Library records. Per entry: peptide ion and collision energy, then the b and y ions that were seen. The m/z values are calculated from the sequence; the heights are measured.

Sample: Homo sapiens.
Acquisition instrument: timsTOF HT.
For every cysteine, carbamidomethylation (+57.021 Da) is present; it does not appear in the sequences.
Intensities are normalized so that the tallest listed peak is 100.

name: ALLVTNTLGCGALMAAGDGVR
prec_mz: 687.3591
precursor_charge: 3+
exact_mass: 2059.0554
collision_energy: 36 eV
mass: [1234.567,1017.515,889.456,881.932,826.503,776.372,713.419,645.331,574.294,503.257]
I: [61,48,51,84,45,91,100,58,44,53]
annotation: ["y13","y11","y9","y18 2+","b8","y8","b7","y7","y6","y5"]

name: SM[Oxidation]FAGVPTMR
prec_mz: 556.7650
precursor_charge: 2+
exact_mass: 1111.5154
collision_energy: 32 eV
mass: [878.455,731.387,660.350,609.270,603.328,504.260,453.180,382.143,235.075]
I: [15,14,26,16,35,28,30,100,36]
annotation: ["y8","y7","y6","b6","y5","y4","b4","b3","b2"]

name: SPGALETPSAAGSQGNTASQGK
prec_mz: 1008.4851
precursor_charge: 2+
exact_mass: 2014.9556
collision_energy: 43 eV
mass: [1360.645,1105.523,982.484,890.433,656.325,591.310,555.277,419.225,313.151]
I: [30,20,32,36,54,58,41,41,100]
annotation: ["y15","y12","b11","y9","b7","y6","b6","y4","b4"]

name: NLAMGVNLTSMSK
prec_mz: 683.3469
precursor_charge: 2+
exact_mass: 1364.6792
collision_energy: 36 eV
mass: [1138.559,1067.522,936.482,879.460,780.392,666.349,586.302,553.265,487.233,452.217,430.212,365.185,299.171,228.134]
I: [45,100,76,55,47,70,43,40,32,41,63,55,39,43]
annotation: ["y11","y10","y9","y8","y7","y6","b6","y5","b5","y4","b4","y3","b3","b2"]

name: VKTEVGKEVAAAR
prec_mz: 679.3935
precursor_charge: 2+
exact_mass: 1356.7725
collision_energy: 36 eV
mass: [1130.616,1029.569,801.458,616.341,487.299]
I: [32,23,49,100,38]
annotation: ["y11","y10","y8","y6","y5"]